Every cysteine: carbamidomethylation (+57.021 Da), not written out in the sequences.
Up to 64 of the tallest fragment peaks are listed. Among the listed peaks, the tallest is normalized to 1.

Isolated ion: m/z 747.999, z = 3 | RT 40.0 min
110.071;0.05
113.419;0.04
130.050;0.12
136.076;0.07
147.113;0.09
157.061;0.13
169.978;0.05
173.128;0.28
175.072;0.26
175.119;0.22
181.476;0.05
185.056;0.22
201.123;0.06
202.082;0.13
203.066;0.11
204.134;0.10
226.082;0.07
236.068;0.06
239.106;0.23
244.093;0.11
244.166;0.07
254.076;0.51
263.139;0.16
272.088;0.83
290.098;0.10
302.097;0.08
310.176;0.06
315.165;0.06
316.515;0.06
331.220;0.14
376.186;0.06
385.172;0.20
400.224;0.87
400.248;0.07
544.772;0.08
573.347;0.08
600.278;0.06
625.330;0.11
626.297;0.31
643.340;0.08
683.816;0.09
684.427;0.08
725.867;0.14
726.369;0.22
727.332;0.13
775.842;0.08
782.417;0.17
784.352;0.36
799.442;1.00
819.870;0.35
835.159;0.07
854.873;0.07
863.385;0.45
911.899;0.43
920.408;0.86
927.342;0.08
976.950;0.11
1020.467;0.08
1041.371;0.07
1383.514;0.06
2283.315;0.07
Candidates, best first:
1. DSSLNSANSDYSSDPELERR [0.99]
Chemical formula: C89H140N28O40 | Calculated monoisotopic mass: 2240.9782 Da | Matched intensity: 73% | Backbone bonds with an ion: 14 of 19 | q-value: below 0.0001 | Observed mass: 2240.975 Da
Assignments: {"136.076": "immonium Y", "173.128": "int. SL-CO", "175.072": "a2", "175.119": "y1", "185.056": "b2-H2O", "201.123": "int. SL", "202.082": "int. NS", "203.066": "b2", "272.088": "b3-H2O", "290.098": "b3", "315.165": "int. SLN", "331.220": "y2", "385.172": "b4-H2O", "400.224": "y6²⁺", "544.772": "y9²⁺", "573.347": "y4", "625.330": "int. PELER", "626.297": "y10²⁺", "683.816": "y11²⁺", "727.332": "y12²⁺", "775.842": "y13-NH3²⁺", "782.417": "y6-NH3", "784.352": "y13²⁺", "799.442": "y6", "819.870": "y14²⁺", "854.873": "y15-NH3²⁺", "863.385": "y15²⁺", "911.899": "y16-NH3²⁺", "920.408": "y16²⁺", "976.950": "y17²⁺", "1020.467": "y18²⁺"}

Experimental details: The sample: organism: Arabidopsis thaliana; strain: Col-0; material: purified chloroplasts from rosette leaves; time: about 9 weeks after sowing; medium: potting mix, short day (10 h light); extract: PreOmics iST lysis, S-trap tryptic digest. The protease here was trypsin. Instrument: Q Exactive HF; fragmentation: HCD.